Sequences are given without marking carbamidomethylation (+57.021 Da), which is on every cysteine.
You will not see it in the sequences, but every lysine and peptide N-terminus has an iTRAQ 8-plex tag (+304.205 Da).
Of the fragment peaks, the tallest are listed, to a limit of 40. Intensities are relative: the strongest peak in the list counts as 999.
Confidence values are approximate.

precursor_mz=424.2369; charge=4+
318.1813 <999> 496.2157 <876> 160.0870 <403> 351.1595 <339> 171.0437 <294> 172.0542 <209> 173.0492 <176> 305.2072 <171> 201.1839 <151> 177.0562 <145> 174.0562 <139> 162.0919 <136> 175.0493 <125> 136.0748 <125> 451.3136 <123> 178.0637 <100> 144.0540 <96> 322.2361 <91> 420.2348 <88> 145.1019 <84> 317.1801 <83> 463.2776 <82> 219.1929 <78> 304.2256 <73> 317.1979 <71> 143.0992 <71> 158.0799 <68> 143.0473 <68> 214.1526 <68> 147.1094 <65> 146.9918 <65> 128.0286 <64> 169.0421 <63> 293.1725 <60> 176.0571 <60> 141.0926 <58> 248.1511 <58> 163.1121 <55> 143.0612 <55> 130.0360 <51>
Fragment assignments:
m/z 136.0748: imm. Y
m/z 451.3136: y1
m/z 463.2776: b2
Candidate sequences:
- SAVGFEYQGK [60%]
- something else [40%]
Neutral mass: 1692.918 Da

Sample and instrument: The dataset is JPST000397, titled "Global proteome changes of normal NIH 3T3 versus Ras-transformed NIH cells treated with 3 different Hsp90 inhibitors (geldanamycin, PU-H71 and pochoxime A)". The material is from Mus musculus. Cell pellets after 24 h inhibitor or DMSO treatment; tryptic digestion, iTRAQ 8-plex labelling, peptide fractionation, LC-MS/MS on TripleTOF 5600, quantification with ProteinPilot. Conditions of this sample: material: cultured fibroblast cells; time: 24 h treatment; medium: DMEM with 10% fetal bovine serum; mixed in run: normal NIH-3T3 and Ras-transformed NIH-3T3 cells treated with vehicle (DMSO), geldanamycin, PU-H71 or pochoxime A. Protein digestion was performed with trypsin. Tandem mass spectra were obtained on TripleTOF 5600.